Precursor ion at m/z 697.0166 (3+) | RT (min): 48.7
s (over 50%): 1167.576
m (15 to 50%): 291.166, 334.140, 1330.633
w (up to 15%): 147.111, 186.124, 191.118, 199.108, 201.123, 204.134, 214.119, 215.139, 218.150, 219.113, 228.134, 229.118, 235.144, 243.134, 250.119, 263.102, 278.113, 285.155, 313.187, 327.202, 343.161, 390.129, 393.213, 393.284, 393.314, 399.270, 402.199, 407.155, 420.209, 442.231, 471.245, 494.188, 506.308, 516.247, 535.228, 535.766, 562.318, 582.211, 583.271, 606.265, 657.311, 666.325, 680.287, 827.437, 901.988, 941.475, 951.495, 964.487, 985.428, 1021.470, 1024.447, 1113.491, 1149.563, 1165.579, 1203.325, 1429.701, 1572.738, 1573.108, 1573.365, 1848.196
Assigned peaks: y1 at 147.111 | y2 at 218.150 | y6 at 562.318 | y8 at 827.437 | y9 at 941.475 | y9++ at 471.245 | y10++ at 535.766 | y11 at 1167.576 | y12 at 1330.633 | y13 at 1429.701 | b2 at 219.113 | b3 at 334.140 | y2-NH3 at 201.123 | y11-H2O at 1149.563 | y12-NH3++ at 657.311 | a2 at 191.118 | int(NV-CO) at 186.124 | int(NV) at 214.119 | int(LN) at 228.134 | int(DL) at 229.118 | int(FD) at 263.102 | int(NVV) at 313.187 | int(LNV) at 327.202 | int(DLN) at 343.161 | int(DLNV) at 442.231 | int(PENH(+57.02)) at 535.228 | int(PENH(+57.02)A) at 606.265
Peptide matches:
1. AFDLNVVYPENH(+57.02)AATTAAK (75%)
Precursor neutral mass: 2088.028 Da

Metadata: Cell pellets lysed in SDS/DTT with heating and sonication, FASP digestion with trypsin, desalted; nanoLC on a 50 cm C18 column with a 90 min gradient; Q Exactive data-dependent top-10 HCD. Experimental condition: organism: Treponema phagedenis; material: cell pellet. The peptides come from proteins digested with trypsin. Instrument of acquisition: Q Exactive.